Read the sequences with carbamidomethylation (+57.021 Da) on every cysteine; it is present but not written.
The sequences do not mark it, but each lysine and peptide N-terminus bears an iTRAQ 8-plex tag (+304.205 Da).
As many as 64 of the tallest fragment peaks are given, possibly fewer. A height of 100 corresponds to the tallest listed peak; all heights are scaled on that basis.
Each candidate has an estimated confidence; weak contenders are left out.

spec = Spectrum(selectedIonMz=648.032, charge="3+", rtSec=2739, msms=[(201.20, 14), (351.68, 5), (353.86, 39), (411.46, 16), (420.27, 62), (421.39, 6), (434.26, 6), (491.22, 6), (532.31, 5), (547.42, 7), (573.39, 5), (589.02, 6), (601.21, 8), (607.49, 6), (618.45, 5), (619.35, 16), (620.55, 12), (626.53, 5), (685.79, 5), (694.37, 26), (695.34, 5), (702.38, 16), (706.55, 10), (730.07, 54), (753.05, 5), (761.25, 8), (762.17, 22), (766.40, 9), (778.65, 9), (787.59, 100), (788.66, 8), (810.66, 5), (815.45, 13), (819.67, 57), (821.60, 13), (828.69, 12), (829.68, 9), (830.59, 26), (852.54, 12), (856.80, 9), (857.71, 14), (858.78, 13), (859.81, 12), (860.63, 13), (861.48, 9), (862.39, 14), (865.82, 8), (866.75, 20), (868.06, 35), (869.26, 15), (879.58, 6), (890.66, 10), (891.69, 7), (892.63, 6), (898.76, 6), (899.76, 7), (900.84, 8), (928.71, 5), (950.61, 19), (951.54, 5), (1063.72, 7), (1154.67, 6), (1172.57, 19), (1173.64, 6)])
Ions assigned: 607.49 y2 | 706.55 y3 | 353.86 y3^2+ | 821.60 y4 | 411.46 y4^2+ | 950.61 y5 | 1063.72 y6 | 532.31 y6^2+ | 589.02 y7^2+ | 762.17 y10^2+ | 420.27 b1 | 491.22 b2 | 619.35 b3 | 766.40 b4 | 879.58 b5 | 753.05 y10-H2O^2+ | 421.39 b1 iso1 | 951.54 y5 iso1
Peptide call: DAQM(+15.99)LIEDVKR, probability 99%
Matched intensity: 28%
Backbone bonds with an ion: 9 of 10
Order not fixed by the main ion series: K10-R11

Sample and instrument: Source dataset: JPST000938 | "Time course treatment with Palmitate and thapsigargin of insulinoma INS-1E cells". Sample source (organism): Rattus rattus. Sample conditions: material: INS-1E insulinoma cells; strain: INS-1E. Protease used: trypsin. Fragmentation was carried out by CID, with LTQ Orbitrap Velos as the instrument. The fragment scans are low resolution (about ±0.5 m/z).